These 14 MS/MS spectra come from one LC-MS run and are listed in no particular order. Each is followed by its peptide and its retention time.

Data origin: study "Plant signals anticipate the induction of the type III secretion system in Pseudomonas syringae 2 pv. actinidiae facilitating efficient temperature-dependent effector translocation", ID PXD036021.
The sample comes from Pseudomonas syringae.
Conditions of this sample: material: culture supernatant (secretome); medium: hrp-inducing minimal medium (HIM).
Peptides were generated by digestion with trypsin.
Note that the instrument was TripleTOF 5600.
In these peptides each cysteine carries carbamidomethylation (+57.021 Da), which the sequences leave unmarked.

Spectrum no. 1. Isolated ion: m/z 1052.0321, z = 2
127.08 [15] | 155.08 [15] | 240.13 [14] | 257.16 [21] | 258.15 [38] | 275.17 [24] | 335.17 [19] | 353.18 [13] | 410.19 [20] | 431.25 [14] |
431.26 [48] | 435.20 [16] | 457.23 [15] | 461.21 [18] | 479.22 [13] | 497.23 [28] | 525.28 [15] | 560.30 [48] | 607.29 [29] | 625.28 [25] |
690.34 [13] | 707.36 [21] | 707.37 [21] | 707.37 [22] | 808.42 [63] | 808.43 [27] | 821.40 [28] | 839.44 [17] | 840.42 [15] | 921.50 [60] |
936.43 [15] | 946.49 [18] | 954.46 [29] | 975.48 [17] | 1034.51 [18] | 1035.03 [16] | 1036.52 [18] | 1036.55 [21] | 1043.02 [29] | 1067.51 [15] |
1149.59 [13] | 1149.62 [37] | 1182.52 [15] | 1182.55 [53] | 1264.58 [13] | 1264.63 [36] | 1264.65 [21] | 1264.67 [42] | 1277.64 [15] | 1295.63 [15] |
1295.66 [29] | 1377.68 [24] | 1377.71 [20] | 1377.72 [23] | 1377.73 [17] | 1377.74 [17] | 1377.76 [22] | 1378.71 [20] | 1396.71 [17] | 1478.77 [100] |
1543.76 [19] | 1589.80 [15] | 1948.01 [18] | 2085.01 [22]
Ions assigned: 275.17 y2 +QK; 431.26 y4 +GV; 560.30 y5 +E; 707.37 y6 +F; 808.42 y7 +T; 921.50 y8 +I; 1036.52 y9 +D; 1149.62 y10 +L; 1264.65 y11 +D; 1377.72 y12 +L; 1478.77 y13 +T; 946.49 y17^2; 155.08 b2 +GP; 497.23 b6; 625.28 b7 +Q; 839.44 b9 +TL; 954.46 b10 +D; 1182.55 b12 +LD; 1295.66 b13 +I; 1396.71 b14 +T; 1543.76 b15 +F; 258.15 y2-17; 690.34 y6-17; 1589.80 y14-17; 479.22 b6-18; 607.29 b7-18; 821.40 b9-18; 936.43 b10-18; 1277.64 b13-18; 1378.71 b14-18; 127.08 a2; 1043.02 parent-18^2; 353.18 internal PGPT; 457.23 internal LDLD
Match: GPGPTSQTLDLDITFEGVQK
Probability correct: 0.99
RT (min): 16.9

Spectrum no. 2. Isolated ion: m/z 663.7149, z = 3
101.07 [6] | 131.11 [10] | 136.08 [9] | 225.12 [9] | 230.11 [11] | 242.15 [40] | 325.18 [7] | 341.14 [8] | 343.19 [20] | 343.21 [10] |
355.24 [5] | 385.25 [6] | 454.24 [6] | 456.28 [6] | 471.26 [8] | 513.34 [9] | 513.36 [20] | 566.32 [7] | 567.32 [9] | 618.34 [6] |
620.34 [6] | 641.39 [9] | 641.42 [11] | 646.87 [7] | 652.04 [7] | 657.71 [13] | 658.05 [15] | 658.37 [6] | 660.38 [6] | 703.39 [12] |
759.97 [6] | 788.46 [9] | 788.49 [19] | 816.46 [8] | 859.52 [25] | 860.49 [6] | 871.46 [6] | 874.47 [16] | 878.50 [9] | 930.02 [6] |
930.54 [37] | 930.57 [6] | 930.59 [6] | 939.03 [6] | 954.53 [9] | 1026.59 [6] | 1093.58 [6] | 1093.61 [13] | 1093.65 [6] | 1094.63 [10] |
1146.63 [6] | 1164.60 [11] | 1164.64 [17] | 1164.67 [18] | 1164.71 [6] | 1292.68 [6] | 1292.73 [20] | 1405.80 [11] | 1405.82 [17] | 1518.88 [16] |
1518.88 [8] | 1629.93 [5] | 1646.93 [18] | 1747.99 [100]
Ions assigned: 513.36 y4; 641.42 y5 +Q; 788.49 y6 +F; 859.52 y7 +A; 930.54 y8 +A; 1093.61 y9 +Y; 1164.64 y10 +A; 1292.73 y11 +Q; 646.87 y11^2; 1405.80 y12 +L; 703.39 y12^2; 1518.88 y13 +L; 1646.93 y14 +Q; 1747.99 y15 +T; 242.15 b2 +LQ; 343.19 b3 +T; 471.26 b4 +Q; 1629.93 y14-17; 930.02 y16-17^2; 225.12 b2-17; 325.18 b3-18; 566.32 b5-18; 567.32 b5-17; 878.50 b8-18; 657.71 parent-18^3; 658.05 parent-17^3; 230.11 internal QT; 456.28 internal TQLL; 101.07 Imm-Q; 136.08 Imm-Y
Match: LQTQLLQAYAAFQPLRK
Probability correct: 0.99
RT (min): 16.8

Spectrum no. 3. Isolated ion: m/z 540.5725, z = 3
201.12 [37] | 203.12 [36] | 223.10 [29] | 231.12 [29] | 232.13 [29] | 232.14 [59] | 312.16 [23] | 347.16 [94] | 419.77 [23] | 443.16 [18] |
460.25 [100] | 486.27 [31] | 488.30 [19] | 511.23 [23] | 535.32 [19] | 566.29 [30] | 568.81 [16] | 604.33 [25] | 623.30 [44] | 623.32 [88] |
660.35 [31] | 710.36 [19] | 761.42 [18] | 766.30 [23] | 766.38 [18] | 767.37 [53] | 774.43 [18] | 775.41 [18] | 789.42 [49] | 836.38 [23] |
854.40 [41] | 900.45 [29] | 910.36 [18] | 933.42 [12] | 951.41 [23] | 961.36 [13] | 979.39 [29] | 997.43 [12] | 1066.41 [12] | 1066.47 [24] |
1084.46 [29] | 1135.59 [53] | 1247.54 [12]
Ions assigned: 232.14 y2 +GR; 347.16 y3 +D; 460.25 y4 +L; 623.32 y5 +Y; 312.16 y5^2; 767.37 y7 +GS; 854.40 y8 +S; 1084.46 y10 +DD; 231.12 b2 +MV; 766.30 b7; 910.36 b9 +SG; 836.38 y8-18; 951.41 y9-18; 979.39 b10-18; 203.12 a2
Match: MVAAYDDSGSYLDGR
Probability correct: 0.99
RT (min): 11.1

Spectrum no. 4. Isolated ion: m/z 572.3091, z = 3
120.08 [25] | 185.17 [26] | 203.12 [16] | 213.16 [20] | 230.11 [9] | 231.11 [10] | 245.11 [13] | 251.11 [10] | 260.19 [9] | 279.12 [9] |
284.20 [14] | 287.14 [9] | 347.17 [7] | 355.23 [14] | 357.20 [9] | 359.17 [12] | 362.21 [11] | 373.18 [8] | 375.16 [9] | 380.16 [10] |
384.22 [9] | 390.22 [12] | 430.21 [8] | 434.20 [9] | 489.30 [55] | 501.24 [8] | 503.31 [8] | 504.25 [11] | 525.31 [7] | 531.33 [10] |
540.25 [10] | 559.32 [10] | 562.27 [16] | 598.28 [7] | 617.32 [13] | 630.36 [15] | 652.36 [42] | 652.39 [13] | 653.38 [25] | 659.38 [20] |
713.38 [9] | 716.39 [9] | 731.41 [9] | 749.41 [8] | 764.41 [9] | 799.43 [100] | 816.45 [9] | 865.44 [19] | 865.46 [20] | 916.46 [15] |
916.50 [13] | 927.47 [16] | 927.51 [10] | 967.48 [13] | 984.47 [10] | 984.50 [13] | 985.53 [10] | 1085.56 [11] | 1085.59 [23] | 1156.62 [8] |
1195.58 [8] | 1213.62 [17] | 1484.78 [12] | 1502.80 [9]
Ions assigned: 489.30 y4; 652.36 y5 +Y; 799.43 y6 +F; 927.51 y7 +Q; 984.50 y8 +G; 1085.56 y9 +T; 1156.62 y10 +A; 1213.62 y11 +G; 213.16 b2 +LV; 284.20 b3 +A; 355.23 b4 +A; 559.32 b6 +FG; 630.36 b7 +A; 731.41 b8 +T; 916.50 b10 +GQ; 967.48 y8-17; 1484.78 y14-18; 713.38 b8-18; 185.17 a2; 531.33 a6; 230.11 internal TQ; 347.17 internal AAFG; 540.25 internal QFYT; 120.08 Imm-F
Match: LVAAFGATGQFYTQIK
Probability correct: 0.99
RT (min): 15.8

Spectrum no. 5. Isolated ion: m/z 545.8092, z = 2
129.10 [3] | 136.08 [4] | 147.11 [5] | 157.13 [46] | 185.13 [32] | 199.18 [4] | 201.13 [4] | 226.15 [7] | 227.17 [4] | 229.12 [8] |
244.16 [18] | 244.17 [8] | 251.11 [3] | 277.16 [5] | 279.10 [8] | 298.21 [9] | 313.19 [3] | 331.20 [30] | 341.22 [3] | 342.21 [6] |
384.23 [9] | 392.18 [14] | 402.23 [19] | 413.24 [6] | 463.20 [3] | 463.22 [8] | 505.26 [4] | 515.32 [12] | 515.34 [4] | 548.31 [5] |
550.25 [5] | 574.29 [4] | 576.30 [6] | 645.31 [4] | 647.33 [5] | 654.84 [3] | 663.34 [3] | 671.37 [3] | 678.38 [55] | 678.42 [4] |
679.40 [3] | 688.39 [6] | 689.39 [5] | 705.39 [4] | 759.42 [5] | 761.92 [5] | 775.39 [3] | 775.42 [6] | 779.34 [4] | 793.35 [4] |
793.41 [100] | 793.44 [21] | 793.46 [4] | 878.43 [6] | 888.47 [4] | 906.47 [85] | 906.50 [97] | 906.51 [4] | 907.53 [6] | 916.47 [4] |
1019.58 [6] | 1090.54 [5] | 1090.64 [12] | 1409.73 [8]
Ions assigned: 147.11 y1 +K; 244.16 y2 +P; 331.20 y3 +S; 402.23 y4 +A; 515.32 y5 +L; 678.38 y6 +Y; 793.41 y7 +D; 906.50 y8 +L; 1019.58 y9 +L; 185.13 b2 +AL; 298.21 b3 +L; 413.24 b4 +D; 576.30 b5 +Y; 689.39 b6 +L; 129.10 y1-18; 226.15 y2-18; 313.19 y3-18; 384.23 y4-18; 888.47 y8-18; 671.37 b6-18; 157.13 a2; 548.31 a5; 227.17 internal LL; 277.16 internal YL; 279.10 internal DY; 392.18 internal LDY; 463.22 internal DYLA; 505.26 internal LLDY; 136.08 Imm-Y
Match: ALLDYLASPK
Probability correct: 0.99
RT (min): 14.8

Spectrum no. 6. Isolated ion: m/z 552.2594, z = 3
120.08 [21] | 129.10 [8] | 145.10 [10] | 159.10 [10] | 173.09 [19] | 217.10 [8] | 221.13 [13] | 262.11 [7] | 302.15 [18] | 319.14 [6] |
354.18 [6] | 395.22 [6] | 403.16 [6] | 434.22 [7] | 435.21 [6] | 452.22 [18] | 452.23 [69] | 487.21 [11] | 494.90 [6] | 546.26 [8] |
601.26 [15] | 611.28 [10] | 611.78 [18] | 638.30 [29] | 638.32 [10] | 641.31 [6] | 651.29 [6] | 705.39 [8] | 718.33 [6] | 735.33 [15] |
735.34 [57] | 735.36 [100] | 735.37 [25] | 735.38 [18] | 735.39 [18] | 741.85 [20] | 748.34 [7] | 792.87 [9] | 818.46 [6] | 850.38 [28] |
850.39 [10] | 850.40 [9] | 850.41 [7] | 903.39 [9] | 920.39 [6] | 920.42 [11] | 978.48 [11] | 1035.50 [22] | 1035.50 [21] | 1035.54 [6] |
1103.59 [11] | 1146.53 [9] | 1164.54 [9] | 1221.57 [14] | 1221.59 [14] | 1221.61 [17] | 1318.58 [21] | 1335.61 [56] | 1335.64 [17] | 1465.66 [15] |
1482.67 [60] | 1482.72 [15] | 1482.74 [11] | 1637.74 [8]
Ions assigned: 452.23 y4; 638.30 y5 +W; 735.36 y6 +P; 850.38 y7 +D; 978.48 y8 +K; 1035.50 y9 +G; 1164.54 y10 +E; 1221.57 y11 +G; 611.28 y11^2; 1335.61 y12 +N; 1482.67 y13 +F; 741.85 y13^2; 173.09 b2 +AT; 920.42 b9; 434.22 y4-18; 718.33 y6-17; 1146.53 y10-18; 1318.58 y12-17; 1465.66 y13-17; 302.15 b3-18; 903.39 b9-17; 145.10 a2; 546.26 parent-18^3; 120.08 Imm-F
Match: ATFNGEGKDPWGGYR
Probability correct: 0.99
RT (min): 10.2

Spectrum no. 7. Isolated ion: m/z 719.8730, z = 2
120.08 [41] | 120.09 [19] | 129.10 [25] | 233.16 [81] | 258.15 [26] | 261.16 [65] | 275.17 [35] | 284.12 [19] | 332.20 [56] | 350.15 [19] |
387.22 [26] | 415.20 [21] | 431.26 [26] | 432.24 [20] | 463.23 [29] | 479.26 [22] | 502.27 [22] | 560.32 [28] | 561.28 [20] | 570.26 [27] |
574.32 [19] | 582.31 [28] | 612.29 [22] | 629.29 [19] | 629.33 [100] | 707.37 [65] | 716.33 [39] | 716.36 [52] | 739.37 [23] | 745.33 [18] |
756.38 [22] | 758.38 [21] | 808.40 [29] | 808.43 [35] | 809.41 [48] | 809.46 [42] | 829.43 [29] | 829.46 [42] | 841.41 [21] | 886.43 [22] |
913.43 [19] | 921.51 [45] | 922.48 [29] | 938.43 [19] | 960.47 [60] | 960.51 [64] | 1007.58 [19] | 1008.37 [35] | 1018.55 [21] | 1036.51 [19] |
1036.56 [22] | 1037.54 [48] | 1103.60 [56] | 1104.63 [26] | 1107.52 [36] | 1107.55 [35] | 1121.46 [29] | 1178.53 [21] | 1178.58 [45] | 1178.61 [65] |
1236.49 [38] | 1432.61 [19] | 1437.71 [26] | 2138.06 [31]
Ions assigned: 275.17 y2 +QK; 629.33 y5 +PEQ; 716.36 y6 +S; 829.43 y7 +L; 960.47 y8 +M; 1107.55 y9 +F; 1178.58 y10 +A; 261.16 b2 +FI; 332.20 b3 +A; 479.26 b4 +F; 1036.51 b9; 129.10 y1-18; 258.15 y2-17; 612.29 y5-17; 233.16 a2; 350.15 internal AFM; 463.23 internal IAFM; 120.08 Imm-F
Match: FIAFMLSPEQQK
Probability correct: 0.99
RT (min): 16.4

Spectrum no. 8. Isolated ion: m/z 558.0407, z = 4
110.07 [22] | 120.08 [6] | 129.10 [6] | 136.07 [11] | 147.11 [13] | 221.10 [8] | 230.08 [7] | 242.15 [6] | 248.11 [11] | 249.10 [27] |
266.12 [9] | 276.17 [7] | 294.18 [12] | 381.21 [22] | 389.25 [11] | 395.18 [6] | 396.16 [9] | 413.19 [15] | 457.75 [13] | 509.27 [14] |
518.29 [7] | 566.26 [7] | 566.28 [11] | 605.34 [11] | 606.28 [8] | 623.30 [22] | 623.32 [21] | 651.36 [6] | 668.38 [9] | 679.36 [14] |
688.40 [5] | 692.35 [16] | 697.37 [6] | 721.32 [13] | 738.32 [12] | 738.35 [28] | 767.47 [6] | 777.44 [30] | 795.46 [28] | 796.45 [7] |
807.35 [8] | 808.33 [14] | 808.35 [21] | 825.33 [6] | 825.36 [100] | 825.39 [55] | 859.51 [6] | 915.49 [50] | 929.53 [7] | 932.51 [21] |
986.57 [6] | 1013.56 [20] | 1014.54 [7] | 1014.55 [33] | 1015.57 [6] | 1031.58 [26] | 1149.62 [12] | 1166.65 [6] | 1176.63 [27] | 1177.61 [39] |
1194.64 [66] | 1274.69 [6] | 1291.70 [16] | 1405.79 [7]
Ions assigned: 147.11 y1 +K; 294.18 y2 +F; 381.21 y3 +S; 509.27 y4 +Q; 623.32 y5 +N; 738.35 y6 +D; 825.36 y7 +S; 413.19 b3 +QHF; 795.46 b7; 932.51 b8 +H; 1031.58 b9 +V; 1194.64 b10 +Y; 1291.70 b11 +P; 129.10 y1-18; 276.17 y2-18; 606.28 y5-17; 721.32 y6-17; 807.35 y7-18; 808.35 y7-17; 248.11 b2-18; 249.10 b2-17; 395.18 b3-18; 396.16 b3-17; 566.28 b5-17; 679.36 b6-17; 777.44 b7-18; 915.49 b8-17; 457.75 b8-18^2; 1013.56 b9-18; 1014.55 b9-17; 1176.63 b10-18; 1177.61 b10-17; 1274.69 b11-17; 1166.65 a10; 110.07 Imm-H; 120.08 Imm-F; 136.07 Imm-Y
Match: QHFLGLVHVYPISDNQSFK
Probability correct: 0.99
RT (min): 14.8

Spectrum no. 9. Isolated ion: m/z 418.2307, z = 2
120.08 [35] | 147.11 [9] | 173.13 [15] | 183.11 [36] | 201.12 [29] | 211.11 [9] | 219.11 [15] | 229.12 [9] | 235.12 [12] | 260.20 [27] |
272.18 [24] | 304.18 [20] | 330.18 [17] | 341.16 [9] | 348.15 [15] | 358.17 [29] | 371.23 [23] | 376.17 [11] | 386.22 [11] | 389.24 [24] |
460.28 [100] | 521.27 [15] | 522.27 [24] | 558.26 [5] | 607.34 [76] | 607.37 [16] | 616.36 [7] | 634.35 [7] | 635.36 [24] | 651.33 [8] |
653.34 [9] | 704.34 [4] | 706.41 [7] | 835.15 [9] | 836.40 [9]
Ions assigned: 260.20 y2 +LK; 389.24 y3 +E; 460.28 y4 +A; 607.34 y5 +F; 304.18 y5^2; 706.41 y6 +V; 229.12 b2 +EV; 371.23 y3-18; 211.11 b2-18; 358.17 b3-18; 558.26 b5-18; 201.12 a2; 219.11 internal FA; 348.15 internal FAE; 120.08 Imm-F
Match: EVFAELK
Probability correct: 0.99
RT (min): 10.4

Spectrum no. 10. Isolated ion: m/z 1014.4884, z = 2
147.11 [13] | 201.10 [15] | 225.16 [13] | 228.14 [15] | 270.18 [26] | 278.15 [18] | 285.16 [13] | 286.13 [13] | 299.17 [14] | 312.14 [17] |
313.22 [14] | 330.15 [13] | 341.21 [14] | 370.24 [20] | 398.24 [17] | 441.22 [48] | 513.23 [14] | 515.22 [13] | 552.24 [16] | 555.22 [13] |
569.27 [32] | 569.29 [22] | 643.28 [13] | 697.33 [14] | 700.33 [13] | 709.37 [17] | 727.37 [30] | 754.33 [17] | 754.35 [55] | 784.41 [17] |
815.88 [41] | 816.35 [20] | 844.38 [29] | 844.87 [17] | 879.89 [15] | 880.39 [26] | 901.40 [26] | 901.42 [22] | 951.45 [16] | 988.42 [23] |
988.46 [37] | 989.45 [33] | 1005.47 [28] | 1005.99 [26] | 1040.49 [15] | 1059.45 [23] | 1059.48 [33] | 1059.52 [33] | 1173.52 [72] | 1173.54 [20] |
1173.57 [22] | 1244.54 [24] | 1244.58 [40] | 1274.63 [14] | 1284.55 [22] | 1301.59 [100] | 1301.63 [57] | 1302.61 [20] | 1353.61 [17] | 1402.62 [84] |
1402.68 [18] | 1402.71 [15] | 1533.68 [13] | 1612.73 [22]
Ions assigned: 147.11 y1 +K; 278.15 y2 +M; 441.22 y3 +Y; 569.27 y4 +Q; 697.33 y5 +Q; 754.35 y6 +G; 901.42 y7 +F; 988.46 y8 +S; 1059.48 y9 +A; 1173.54 y10 +N; 1244.58 y11 +A; 1301.59 y12 +G; 1402.62 y13 +T; 1533.68 y14 +M; 815.88 y15^2 +P; 844.38 y16^2 +G; 879.89 y17^2 +A; 270.18 b3 +IGV; 398.24 b5 +AG; 727.37 b8 +PMT; 784.41 b9 +G; 1274.63 b14; 552.24 y4-17; 1284.55 y12-17; 1612.73 y15-18; 709.37 b8-18; 370.24 a5; 1005.47 parent-18^2; 1005.99 parent-17^2; 228.14 internal GVA; 285.16 internal GVAG; 312.14 internal PMT-18; 330.15 internal PMT; 880.39 y17^2 isotope
Match: IGVAGPMTGANASFGQQYMK
Probability correct: 0.99
RT (min): 14.2

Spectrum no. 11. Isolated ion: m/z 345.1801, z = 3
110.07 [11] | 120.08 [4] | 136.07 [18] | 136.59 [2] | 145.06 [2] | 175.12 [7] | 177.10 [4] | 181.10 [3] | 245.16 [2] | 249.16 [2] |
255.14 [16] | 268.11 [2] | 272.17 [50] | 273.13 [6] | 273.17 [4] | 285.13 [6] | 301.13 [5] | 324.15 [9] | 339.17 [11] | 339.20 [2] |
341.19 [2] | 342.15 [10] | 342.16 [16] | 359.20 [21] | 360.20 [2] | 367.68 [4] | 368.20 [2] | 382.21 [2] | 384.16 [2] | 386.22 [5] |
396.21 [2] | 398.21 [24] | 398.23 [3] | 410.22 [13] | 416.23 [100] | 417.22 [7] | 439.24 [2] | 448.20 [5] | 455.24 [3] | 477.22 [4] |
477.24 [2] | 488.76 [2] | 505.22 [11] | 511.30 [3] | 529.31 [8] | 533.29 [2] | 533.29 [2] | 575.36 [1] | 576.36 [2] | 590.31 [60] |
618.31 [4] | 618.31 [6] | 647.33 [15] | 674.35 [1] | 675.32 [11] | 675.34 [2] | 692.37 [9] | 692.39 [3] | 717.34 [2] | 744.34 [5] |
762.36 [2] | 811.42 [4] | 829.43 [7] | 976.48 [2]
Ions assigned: 175.12 y1 +R; 272.17 y2 +P; 136.59 y2^2; 359.20 y3 +S; 416.23 y4 +G; 529.31 y5 +L; 692.37 y6 +Y; 829.43 y7 +H; 976.48 y8 +F; 488.76 y8^2; 342.16 b3 +GFH; 505.22 b4 +Y; 618.31 b5 +L; 675.32 b6 +G; 762.36 b7 +S; 255.14 y2-17; 341.19 y3-18; 398.21 y4-18; 511.30 y5-18; 674.35 y6-18; 675.34 y6-17; 811.42 y7-18; 324.15 b3-18; 744.34 b7-18; 177.10 a2; 477.22 a4; 590.31 a5; 647.33 a6; 339.17 parent-18^3; 273.13 internal HY-28; 285.13 internal FH; 301.13 internal HY; 448.20 internal FHY; 110.07 Imm-H; 120.08 Imm-F; 136.07 Imm-Y
Match: GFHYLGSPR
Probability correct: 0.99
RT (min): 9.0

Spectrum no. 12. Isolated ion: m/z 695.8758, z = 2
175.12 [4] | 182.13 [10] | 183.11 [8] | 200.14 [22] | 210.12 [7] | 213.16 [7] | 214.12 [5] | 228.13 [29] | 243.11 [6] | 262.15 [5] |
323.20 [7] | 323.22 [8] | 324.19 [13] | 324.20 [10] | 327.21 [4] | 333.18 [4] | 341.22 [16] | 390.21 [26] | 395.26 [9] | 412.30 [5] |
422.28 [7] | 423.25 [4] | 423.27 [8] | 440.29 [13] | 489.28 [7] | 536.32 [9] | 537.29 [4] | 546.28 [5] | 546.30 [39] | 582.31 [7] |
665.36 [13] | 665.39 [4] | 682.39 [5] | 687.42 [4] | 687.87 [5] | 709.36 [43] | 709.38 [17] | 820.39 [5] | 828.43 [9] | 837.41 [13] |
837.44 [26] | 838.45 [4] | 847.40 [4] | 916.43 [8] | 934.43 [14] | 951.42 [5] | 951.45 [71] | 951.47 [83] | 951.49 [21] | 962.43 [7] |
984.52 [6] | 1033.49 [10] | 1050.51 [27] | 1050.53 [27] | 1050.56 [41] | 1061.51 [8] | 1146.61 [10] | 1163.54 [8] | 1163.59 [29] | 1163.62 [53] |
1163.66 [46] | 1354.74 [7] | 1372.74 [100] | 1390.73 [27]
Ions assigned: 175.12 y1 +R; 262.15 y2 +S; 333.18 y3 +A; 390.21 y4 +G; 489.28 y5 +V; 546.30 y6 +G; 709.36 y7 +Y; 837.44 y8 +Q; 951.47 y9 +N; 1050.53 y10 +V; 1163.62 y11 +L; 582.31 y11^2; 228.13 b2 +QV; 341.22 b3 +L; 440.29 b4 +V; 682.39 b6 +NQ; 820.39 y8-17; 934.43 y9-17; 1033.49 y10-17; 1146.61 y11-17; 210.12 b2-18; 324.19 b3-17; 422.28 b4-18; 423.25 b4-17; 536.32 b5-18; 665.36 b6-17; 828.43 b7-17; 984.52 b9-17; 200.14 a2; 214.12 internal VN; 243.11 internal NQ; 327.21 internal LVN
Match: QVLVNQYGVGASR
Probability correct: 0.99
RT (min): 10.0

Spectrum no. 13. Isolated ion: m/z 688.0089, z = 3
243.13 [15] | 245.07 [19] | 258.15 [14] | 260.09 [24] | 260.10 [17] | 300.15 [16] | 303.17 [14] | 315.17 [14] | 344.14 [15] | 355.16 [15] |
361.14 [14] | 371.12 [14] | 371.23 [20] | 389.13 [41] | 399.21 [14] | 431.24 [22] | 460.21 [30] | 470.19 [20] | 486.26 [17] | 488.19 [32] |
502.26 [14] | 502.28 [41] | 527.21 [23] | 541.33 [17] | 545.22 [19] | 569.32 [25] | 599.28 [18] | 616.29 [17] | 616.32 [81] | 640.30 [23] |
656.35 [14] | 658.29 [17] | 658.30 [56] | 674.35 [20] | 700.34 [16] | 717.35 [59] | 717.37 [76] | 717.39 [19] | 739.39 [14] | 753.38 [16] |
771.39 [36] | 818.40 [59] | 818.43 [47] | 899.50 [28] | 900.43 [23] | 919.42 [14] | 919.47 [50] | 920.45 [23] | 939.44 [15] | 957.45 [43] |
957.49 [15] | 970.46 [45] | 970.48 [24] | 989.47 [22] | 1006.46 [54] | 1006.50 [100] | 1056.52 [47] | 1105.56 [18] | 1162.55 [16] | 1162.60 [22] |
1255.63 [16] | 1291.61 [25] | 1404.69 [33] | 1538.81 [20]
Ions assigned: 303.17 y2 +QR; 431.24 y3 +Q; 502.28 y4 +A; 616.32 y5 +N; 717.37 y6 +T; 818.40 y7 +T; 919.47 y8 +T; 1006.50 y9 +S; 1105.56 y10 +V; 1162.60 y11 +G; 1291.61 y12 +E; 1404.69 y13 +I; 260.09 b3 +SGD; 389.13 b4 +E; 488.19 b5 +V; 545.22 b6 +G; 658.30 b7 +I; 771.39 b8 +I; 900.43 b9 +E; 957.45 b10 +G; 1056.52 b11 +V; 599.28 y5-17; 300.15 y5-17^2; 700.34 y6-17; 989.47 y9-17; 371.12 b4-18; 470.19 b5-18; 527.21 b6-18; 640.30 b7-18; 753.38 b8-18; 939.44 b10-18; 243.13 internal IE
Match: SGDEVGIIEGVSTTTNAQQR
Probability correct: 0.99
RT (min): 12.1

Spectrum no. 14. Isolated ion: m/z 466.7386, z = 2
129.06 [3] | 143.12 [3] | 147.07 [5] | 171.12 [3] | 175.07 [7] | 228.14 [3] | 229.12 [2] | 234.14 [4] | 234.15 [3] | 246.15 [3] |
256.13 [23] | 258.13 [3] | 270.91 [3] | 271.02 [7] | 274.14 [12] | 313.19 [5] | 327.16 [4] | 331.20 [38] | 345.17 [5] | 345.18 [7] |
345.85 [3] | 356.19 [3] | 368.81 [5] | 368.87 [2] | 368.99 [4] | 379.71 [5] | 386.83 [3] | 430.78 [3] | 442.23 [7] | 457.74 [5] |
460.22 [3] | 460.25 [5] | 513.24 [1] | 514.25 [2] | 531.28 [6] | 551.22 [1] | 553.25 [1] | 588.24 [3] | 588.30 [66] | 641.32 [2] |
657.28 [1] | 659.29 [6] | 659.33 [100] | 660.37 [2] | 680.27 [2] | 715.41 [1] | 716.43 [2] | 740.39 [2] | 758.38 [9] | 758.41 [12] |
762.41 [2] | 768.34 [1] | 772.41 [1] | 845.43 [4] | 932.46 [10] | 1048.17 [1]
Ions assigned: 331.20 y3 +PSK; 531.28 y5 +AE; 588.30 y6 +G; 659.33 y7 +A; 758.41 y8 +V; 379.71 y8^2; 845.43 y9 +S; 175.07 b2 +SS; 274.14 b3 +V; 345.18 b4 +A; 313.19 y3-18; 442.23 y4-18; 514.25 y5-17; 641.32 y7-18; 740.39 y8-18; 256.13 b3-18; 768.34 b9-18; 147.07 a2; 246.15 a3; 457.74 parent-18^2; 932.46 parent
Match: SSVAGAEPSK
Probability correct: 0.99
RT (min): 2.9